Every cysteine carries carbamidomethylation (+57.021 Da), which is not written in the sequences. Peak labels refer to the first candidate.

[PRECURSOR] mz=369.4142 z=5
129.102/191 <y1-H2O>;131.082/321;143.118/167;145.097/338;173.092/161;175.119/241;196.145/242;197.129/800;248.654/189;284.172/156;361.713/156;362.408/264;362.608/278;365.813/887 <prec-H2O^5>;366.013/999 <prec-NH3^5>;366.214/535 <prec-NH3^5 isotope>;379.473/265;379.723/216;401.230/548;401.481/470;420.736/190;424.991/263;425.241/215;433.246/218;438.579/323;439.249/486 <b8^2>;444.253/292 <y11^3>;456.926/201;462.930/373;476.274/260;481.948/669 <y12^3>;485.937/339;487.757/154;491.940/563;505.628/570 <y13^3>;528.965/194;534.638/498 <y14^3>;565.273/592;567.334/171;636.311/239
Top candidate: QLSALHRAPRPTRPDK 90%
Calculated monoisotopic mass: 1842.0336 Da
Precursor neutral mass: 1842.035 Da

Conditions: The sample derives from Mus musculus. Proteins were digested with trypsin. For these measurements the instrument was LTQ Orbitrap Elite and fragmentation was done by HCD.